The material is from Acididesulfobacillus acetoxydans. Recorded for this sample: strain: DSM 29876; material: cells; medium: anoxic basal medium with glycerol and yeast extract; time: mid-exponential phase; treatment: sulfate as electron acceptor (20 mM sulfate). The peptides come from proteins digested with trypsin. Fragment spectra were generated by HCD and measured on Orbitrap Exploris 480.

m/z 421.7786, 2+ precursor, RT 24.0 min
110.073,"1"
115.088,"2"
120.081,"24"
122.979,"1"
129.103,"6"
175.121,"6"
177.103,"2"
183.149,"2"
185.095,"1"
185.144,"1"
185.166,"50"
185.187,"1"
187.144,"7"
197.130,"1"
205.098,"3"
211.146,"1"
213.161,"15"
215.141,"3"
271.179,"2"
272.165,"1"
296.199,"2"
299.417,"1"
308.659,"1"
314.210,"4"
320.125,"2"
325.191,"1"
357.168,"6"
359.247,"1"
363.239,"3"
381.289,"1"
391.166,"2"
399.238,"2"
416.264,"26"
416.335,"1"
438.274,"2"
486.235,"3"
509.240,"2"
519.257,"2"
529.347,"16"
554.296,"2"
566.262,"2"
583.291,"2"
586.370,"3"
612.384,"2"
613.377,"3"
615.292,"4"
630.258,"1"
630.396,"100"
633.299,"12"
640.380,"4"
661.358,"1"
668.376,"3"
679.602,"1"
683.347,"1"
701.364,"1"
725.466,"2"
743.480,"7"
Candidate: VITLGALR
Certainty: 99%
Mods: none; Monoisotopic mass: 841.5385 Da; Precursor error: +4.9 ppm; Backbone bonds with an ion: 6 of 7; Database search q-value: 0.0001; Observed mass: 841.543 Da
Matched peaks: [(175.121, "y1+"), (185.166, "a2+"), (187.144, "IT-CO internal"), (197.130, "IT-H2O internal"), (213.161, "b2+"), (215.141, "IT internal"), (271.179, "y2-NH3+"), (272.165, "TLG internal"), (296.199, "b3-H2O+"), (314.210, "b3+"), (359.247, "y3+"), (363.239, "y7-H2O++"), (399.238, "y4-NH3+"), (416.264, "y4+"), (529.347, "y5+"), (612.384, "y6-H2O+"), (613.377, "y6-NH3+"), (630.396, "y6+"), (725.466, "y7-H2O+"), (743.480, "y7+")]